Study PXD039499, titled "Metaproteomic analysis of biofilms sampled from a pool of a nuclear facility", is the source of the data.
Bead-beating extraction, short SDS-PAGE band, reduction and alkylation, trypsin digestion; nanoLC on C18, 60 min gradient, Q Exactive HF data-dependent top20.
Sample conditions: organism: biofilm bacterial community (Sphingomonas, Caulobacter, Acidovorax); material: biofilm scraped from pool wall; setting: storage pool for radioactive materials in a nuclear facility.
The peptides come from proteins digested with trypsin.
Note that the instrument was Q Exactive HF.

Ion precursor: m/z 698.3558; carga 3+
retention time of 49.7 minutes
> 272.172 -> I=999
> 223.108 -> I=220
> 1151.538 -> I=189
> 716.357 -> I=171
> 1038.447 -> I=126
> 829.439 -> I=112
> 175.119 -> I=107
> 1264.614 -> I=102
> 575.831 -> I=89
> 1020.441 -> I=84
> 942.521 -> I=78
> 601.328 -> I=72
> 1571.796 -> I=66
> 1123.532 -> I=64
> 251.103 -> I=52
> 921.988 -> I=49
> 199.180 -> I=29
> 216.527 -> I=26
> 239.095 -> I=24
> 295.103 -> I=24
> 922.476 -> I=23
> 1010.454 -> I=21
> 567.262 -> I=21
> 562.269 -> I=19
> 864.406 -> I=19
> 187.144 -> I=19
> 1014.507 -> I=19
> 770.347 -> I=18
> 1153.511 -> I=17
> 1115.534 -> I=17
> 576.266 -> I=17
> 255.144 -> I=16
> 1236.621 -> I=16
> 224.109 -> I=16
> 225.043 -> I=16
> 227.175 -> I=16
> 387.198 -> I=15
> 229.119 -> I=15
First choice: SYSGDRPSSTILLDTLDPR
Confidence: 99%
PTMs: none; Formula: C89H145N25O33; Calculated mass: 2092.0437 Da; Precursor mass error: +0.9 ppm; Explained intensity: 87%; Backbone bonds with an ion: 9 of 18; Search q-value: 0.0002; Observed mass: 2092.046 Da
Explained peaks: {"y1": 175.119, "internal IL-28": 199.180, "a2": 223.108, "a2 M+1": 224.109, "internal IL": 227.175, "internal LD": 229.119, "b2": 251.103, "y2-17": 255.144, "y2": 272.172, "y3": 387.198, "b11-18(2+)": 567.262, "b11(2+)": 576.266, "y5": 601.328, "y6": 716.357, "y7": 829.439, "y17(2+)": 921.988, "y8": 942.521, "a10": 1010.454, "b10-18": 1020.441, "b10": 1038.447, "a11": 1123.532, "b11": 1151.538, "a12": 1236.621, "b12": 1264.614}